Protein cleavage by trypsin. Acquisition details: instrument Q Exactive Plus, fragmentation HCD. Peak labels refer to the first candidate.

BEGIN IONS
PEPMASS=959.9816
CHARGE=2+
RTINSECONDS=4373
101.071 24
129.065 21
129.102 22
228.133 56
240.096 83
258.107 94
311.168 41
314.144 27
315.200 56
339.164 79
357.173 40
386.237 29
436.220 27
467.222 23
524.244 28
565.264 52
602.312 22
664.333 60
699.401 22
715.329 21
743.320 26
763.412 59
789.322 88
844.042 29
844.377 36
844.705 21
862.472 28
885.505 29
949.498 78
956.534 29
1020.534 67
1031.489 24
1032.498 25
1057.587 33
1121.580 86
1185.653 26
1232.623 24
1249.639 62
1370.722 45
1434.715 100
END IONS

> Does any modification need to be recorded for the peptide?
Yes. What should be reported: oxidation on M15.

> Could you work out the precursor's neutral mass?
A neutral mass of 1917.949 Da follows from (m/z − 1.00728) × 2.

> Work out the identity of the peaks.
ion	m/z
y4	436.220
y5	565.264
y6	664.333
y8	862.472
y9	949.498
y10	1020.534
y11	1121.580
y12	1249.639
y14	1434.715
b2	258.107
b3	357.173
y1-H2O	129.102
y7-CH4SO	699.401
y9-CH4SO	885.505
y10-CH4SO	956.534
y11-CH4SO	1057.587
y12-NH3	1232.623
y14-CH4SO	1370.722
b2-H2O	240.096
b3-H2O	339.164
b4-H2O	467.222
b5-H2O	524.244
internal-QV	228.133
internal-QGQ	314.144
immonium Q	101.071

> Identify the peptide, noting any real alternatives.
EQVQGQQTASVVVEM[+15.9949]AAK
Probability: 99%